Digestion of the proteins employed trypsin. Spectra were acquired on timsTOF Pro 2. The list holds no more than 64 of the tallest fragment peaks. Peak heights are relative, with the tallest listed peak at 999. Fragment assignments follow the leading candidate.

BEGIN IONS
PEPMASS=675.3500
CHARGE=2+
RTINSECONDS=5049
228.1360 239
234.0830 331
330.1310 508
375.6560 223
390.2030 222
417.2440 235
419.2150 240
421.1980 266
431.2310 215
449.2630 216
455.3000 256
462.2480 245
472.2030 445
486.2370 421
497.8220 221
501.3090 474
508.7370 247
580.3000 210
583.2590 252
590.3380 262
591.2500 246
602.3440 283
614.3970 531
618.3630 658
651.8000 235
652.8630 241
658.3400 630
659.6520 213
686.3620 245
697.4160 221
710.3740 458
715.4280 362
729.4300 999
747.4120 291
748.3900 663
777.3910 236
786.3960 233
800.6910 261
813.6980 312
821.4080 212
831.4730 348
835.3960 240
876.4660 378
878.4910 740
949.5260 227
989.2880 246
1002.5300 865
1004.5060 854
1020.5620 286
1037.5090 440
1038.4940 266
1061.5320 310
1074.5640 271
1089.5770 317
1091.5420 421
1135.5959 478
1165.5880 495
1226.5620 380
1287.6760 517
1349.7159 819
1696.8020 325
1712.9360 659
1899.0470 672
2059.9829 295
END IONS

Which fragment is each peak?
330.1310 -> b3, 431.2310 -> y7-NH3(2+), 472.2030 -> b5, 602.3440 -> y5, 697.4160 -> y6-H2O, 715.4280 -> y6, 878.4910 -> y7, 949.5260 -> y8, 1020.5620 -> y9, 1135.5959 -> y10

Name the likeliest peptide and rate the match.
DVDAAYLNKVEL
Estimated confidence: 0.99